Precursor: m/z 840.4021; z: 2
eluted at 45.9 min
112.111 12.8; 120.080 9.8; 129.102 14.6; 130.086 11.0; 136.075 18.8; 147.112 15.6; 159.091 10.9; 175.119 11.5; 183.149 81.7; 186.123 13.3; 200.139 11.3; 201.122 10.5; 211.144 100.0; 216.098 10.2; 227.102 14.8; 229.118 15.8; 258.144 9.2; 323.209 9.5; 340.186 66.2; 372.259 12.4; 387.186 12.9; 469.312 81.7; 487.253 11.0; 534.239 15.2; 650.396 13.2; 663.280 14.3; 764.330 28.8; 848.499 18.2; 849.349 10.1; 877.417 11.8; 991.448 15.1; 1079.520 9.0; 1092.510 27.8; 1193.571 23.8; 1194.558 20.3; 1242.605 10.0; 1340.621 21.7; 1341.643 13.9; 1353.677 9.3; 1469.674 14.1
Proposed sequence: (+26)-IAEFTTNLTEEEEK, highly likely
PTMs: an acetaldehyde adduct on the N-terminus | Precursor error: -2.4 ppm | Explained intensity: 63% | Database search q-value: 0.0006 | Precursor neutral mass: 1678.790 Da
Fragment ions: a1 (112.111); imm(F) (120.080); y1-H2O (129.102); y1-NH3 (130.086); y1 (147.112); a2 (183.149); b2 (211.144); internal-TN (216.098); y2-H2O (258.144); b3 (340.186); y3-H2O (387.186); b4 (487.253); y4 (534.239); y5 (663.280); y6 (764.330); y7 (877.417); y8 (991.448); y9 (1092.510); y10 (1193.571); y11 (1340.621); y12 (1469.674)

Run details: The sample was digested using trypsin. Fragmentation was carried out by HCD, with Orbitrap Fusion Lumos as the instrument.